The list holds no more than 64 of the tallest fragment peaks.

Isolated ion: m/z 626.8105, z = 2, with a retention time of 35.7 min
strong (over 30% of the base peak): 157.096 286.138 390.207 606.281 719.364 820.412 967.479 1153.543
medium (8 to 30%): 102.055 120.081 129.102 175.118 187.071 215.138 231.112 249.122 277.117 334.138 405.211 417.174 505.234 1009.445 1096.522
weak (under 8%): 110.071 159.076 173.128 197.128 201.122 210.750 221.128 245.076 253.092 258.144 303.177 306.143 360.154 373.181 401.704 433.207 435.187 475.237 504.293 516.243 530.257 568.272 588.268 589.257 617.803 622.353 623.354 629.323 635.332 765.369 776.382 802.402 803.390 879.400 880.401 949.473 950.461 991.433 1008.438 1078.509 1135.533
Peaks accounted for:
* 820.412 = y7
* 606.281 = y5
* 719.364 = y6
* 967.479 = y8
* 286.138 = b3
* 157.096 = b2
* 1153.543 = y10
* 390.207 = y3
* 505.234 = y4
* 120.081 = imm. F
* 187.071 = internal-GQ(deam)
* 215.138 = internal-TL
* 249.122 = internal-FT
* 334.138 = internal-GQ(deam)F
* 175.118 = y1
* 231.112 = internal-FT-H2O
* 129.102 = a2
* 1096.522 = y9
* 405.211 = a4
* 277.117 = internal-Q(deam)F
* 258.144 = a3
* 802.402 = y7-H2O
* 197.128 = internal-TL-H2O
* 568.272 = y10-H2O^2+
* 949.473 = y8-H2O
* 1135.533 = y10-H2O
* 221.128 = internal-FT-CO
* 303.177 = y2
* 435.187 = internal-GQ(deam)FT
* 433.207 = b4
* 475.237 = y8-H2O^2+
* 516.243 = b5-H2O
* 803.390 = y7-NH3
* 1078.509 = b10
* 401.704 = y7-H2O^2+
* 629.323 = b6-H2O
* 159.076 = internal-GQ(deam)-CO
* 617.803 = precursor-H2O^2+
* 589.257 = y5-NH3
* 588.268 = y5-H2O
* 373.181 = y3-NH3
Peptide matches:
  VGQ(deam)FTLTDSQR (prob. 0.99)
PTMs: deamidation on Q3
Precursor error: -2.5 ppm
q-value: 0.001
Source protein: Calmodulin-like protein 12 (LOC116305655, A0A6P8IVY0)
Position in protein: 2-12

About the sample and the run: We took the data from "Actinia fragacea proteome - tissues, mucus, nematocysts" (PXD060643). The material is from Actinia fragacea. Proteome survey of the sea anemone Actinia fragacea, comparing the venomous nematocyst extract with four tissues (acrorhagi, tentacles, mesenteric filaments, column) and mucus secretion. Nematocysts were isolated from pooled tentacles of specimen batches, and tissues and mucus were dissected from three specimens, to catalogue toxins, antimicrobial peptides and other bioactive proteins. The sample: extract: SDT buffer protein extract, trypsin digest. For digestion, trypsin was used. The mass spectrometer used was Q Exactive HF, with HCD as the fragmentation method.